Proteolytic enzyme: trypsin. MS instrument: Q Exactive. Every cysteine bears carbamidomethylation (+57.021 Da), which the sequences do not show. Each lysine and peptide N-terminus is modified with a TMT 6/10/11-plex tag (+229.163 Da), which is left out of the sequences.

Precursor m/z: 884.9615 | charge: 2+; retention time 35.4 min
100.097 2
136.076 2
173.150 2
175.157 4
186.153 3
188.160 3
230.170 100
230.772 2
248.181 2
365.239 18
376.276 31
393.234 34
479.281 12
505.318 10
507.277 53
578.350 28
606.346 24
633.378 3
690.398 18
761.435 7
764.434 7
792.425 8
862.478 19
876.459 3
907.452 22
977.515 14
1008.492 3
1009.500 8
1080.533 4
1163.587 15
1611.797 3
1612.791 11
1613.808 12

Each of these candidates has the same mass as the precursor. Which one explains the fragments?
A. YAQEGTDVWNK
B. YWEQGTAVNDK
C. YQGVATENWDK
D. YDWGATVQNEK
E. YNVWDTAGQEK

E; YNVWDTAGQEK. The counts of b and y ions that match are 2 for A, 2 for B, 2 for C, 3 for D and 14 for E.

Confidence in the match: 99%
Fragment matches:
230.170,intact tag
507.277,b2
393.234,b1
376.276,y1
578.350,a3
606.346,b3
907.452,b5
862.478,y6
690.398,y4
365.239,a1
1163.587,y8
977.515,y7
479.281,a2
505.318,y2
792.425,b4
764.434,a4
761.435,y5
633.378,y3
876.459,p-NH3 2+
1008.492,b6
136.076,Imm-Y